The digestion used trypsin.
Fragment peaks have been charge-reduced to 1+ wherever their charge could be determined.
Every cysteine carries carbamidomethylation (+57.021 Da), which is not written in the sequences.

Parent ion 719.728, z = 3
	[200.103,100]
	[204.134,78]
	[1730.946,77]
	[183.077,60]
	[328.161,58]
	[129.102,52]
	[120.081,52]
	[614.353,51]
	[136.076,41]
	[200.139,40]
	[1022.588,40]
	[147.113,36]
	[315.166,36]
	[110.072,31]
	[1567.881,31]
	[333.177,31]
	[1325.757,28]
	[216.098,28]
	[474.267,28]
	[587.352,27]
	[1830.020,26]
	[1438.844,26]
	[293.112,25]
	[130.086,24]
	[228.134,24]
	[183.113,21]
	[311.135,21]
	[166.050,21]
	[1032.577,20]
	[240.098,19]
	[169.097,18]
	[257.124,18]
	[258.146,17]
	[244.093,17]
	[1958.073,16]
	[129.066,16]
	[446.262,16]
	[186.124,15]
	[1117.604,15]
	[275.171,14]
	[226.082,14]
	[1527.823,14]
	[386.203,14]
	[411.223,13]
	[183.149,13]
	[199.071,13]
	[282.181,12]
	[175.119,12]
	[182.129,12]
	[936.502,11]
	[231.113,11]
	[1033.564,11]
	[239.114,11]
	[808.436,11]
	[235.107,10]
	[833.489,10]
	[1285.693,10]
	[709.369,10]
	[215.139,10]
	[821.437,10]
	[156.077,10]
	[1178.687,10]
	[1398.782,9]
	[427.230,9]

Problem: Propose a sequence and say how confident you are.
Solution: AQQVYEIFRPPTLPALEGK (99%)

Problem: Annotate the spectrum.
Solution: y1 (147.11); y2 (204.13); y3 (333.18); y4 (446.26); y6 (614.35); y10 (1022.59); y11 (1178.69); y12 (1325.76); y13 (1438.84); y14 (1567.88); y15 (1730.95); y16 (1830.02); y17 (1958.07); b2 (200.10); b3 (328.16); b4 (427.23); y1-H2O (129.10); y1-NH3 (130.09); y2-H2O (186.12); y3-H2O (315.17); b2-NH3 (183.08); b3-NH3 (311.14); int PA (169.10); int QV-CO (200.14); int TL (215.14); int QV (228.13); int QQ (257.12); int LPA (282.18); int YE (293.11); int PALE (411.22); immonium F (120.08); immonium Y (136.08)

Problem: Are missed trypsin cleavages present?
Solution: None.

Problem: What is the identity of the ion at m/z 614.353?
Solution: m/z 614.353: y6, the last 6 residues (PALEGK), charge 1+.